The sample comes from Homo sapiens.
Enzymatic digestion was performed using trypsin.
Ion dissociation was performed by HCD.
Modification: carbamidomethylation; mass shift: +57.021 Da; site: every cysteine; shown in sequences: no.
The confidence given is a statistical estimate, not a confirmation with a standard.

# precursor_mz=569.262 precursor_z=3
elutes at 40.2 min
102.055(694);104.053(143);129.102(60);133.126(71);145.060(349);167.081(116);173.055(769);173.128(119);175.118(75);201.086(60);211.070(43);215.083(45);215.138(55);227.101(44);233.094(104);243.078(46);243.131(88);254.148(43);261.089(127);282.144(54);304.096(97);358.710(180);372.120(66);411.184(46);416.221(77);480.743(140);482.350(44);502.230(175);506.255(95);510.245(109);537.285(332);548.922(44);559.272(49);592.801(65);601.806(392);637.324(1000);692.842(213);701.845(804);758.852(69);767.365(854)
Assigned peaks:
175.118	y1 +R
358.710	y5++
416.221	y6++ +D
480.743	y7++ +E
537.285	y8++ +L
601.806	y9++ +E
637.324	y10++ +A
701.845	y11++ +E
767.365	y12++ +M
173.055	b1 +[Carbamyl]-E
304.096	b2 +M
592.801	y9-H2O++
692.842	y11-H2O++
758.852	y12-NH3++
145.060	a1
201.086	int. EA
215.138	int. EL-CO
233.094	int. ME-CO
243.078	int. ME-H2O
243.131	int. EL
261.089	int. ME
102.055	immonium E
104.053	immonium M
Proposed peptide: [Carbamyl]-EMEAELEDERKQR
Est. probability: 99%
Modifications: carbamylation on the N-terminus
Formula: C67H112N22O28S
Share of listed intensity explained: 85%
Source protein: Myosin-9 (MYH9, P35579)
Taxon: Homo sapiens
Observed mass: 1704.764 Da
Stretches of unproven order: E9-Q12